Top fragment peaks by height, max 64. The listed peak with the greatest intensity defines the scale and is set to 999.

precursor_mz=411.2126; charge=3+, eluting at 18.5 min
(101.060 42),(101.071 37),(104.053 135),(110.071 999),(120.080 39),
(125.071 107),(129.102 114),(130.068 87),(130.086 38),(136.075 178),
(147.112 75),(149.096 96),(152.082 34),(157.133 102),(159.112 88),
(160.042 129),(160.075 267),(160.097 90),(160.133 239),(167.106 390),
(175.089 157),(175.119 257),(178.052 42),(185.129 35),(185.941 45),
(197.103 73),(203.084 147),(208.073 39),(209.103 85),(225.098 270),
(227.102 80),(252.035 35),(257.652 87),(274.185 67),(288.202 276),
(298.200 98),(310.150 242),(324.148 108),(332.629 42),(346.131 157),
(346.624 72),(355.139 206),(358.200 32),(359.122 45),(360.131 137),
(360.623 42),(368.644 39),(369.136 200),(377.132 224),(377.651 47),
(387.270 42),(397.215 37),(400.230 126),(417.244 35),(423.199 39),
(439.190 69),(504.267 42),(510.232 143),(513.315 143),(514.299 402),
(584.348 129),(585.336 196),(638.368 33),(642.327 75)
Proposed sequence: SHVDAHAPELR [very high, 99%]
Modifications: none; Calculated mass: 1230.6105 Da; Explained intensity: 37%; Backbone bonds with an ion: 8 of 10; Precursor neutral mass: 1230.616 Da; Residues whose order the peaks leave open: S1-H2, V3-D4
Assigned peaks:
m/z 110.07: imm. H
m/z 514.30: y_4
m/z 288.20: y_2
m/z 225.10: b_2
m/z 175.12: y_1
m/z 585.34: y_5
m/z 510.23: b_5
m/z 324.15: b_6++
m/z 257.65: y_4++
m/z 197.10: a_2
m/z 439.19: b_4
m/z 504.27: y_9++
m/z 423.20: int. HVDA
m/z 397.22: y_7++
m/z 417.24: y_3

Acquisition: Digestion: trypsin. Tandem mass spectra were obtained on orbitrap by means of HCD fragmentation.